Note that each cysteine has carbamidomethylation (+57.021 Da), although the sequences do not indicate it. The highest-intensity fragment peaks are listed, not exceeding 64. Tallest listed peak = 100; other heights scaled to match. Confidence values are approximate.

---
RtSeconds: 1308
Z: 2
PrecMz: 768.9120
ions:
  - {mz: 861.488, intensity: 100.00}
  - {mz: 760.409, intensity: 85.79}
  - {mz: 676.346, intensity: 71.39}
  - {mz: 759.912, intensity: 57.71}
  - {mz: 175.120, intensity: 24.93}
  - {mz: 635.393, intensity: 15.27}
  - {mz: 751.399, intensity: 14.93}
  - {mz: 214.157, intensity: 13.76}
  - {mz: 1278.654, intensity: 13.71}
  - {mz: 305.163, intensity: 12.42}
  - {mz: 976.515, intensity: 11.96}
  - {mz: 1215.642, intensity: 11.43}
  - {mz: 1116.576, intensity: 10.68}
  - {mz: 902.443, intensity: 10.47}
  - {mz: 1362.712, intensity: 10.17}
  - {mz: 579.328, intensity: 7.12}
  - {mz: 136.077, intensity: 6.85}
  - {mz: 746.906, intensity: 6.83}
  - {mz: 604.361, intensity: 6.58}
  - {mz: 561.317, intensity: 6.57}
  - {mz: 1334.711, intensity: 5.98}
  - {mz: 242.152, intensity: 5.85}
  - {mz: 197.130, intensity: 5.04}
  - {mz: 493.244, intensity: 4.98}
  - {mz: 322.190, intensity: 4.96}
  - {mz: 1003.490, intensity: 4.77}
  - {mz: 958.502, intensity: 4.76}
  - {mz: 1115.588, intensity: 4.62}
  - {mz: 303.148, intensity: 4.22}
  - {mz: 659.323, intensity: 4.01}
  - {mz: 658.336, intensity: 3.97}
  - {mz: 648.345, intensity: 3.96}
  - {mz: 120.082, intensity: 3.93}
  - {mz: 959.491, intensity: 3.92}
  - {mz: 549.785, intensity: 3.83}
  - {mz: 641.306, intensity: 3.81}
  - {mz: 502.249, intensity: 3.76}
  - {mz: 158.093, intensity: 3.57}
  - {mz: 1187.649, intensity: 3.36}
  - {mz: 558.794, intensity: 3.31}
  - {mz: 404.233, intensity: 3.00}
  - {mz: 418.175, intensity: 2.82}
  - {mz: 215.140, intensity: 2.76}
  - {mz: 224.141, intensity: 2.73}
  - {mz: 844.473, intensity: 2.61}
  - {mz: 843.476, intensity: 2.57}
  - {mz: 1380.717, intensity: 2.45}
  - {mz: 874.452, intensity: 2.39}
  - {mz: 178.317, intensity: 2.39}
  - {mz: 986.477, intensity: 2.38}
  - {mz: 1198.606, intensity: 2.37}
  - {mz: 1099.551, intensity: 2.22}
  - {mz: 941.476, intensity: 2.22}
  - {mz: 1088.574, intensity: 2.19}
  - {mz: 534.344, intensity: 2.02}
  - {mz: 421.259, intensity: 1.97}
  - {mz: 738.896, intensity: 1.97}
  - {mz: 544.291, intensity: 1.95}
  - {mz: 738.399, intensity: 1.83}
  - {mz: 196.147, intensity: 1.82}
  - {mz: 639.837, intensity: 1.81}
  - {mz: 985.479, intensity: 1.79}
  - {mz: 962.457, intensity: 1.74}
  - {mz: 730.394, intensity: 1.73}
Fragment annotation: 120.082 -> F immonium, 136.077 -> Y immonium, 158.093 -> y1-NH3+, 175.120 -> y1+, 197.130 -> int TL-H2O, 214.157 -> a2+, 215.140 -> int TL, 224.141 -> b2-H2O+, 242.152 -> b2+, 305.163 -> y2-NH3+, 322.190 -> y2+, 404.233 -> y3-NH3+, 421.259 -> y3+, 493.244 -> b8-H2O++, 502.249 -> b8++, 534.344 -> y4+, 544.291 -> b4-NH3+, 549.785 -> b9-H2O++, 558.794 -> b9++, 561.317 -> b4+, 635.393 -> y5+, 639.837 -> y10-NH3++, 648.345 -> y10++, 658.336 -> b5-H2O+, 659.323 -> b5-NH3+, 676.346 -> b5+, 759.912 -> p-H2O++, 760.409 -> p-NH3++, 843.476 -> y7-H2O+, 844.473 -> y7-H2O+ iso1, 861.488 -> y7+, 874.452 -> a7+, 902.443 -> b7+, 958.502 -> y8-H2O+, 959.491 -> y8-NH3+, 976.515 -> y8+, 985.479 -> b8-H2O+, 1003.490 -> b8+, 1088.574 -> a9+, 1099.551 -> b9-NH3+, 1115.588 -> y9-NH3+, 1116.576 -> b9+, 1187.649 -> a10+, 1215.642 -> b10+, 1278.654 -> y10-NH3+, 1334.711 -> a11+, 1362.712 -> b11+
Putative peptide: QIYRDPETLVFR
Probability: 99%
Calculated monoisotopic mass: 1535.8096 Da
Bonds covered: 8 of 11
Observed mass: 1535.809 Da

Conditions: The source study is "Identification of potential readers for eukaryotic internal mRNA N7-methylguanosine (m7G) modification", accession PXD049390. Sample origin: Homo sapiens. The sample: strain: HepG2; material: cell lysate; extract: biotinylated RNA probe streptavidin pull-down; fraction: gel band 03. Proteins were cut into peptides with trypsin. Instrument | Orbitrap Fusion Lumos.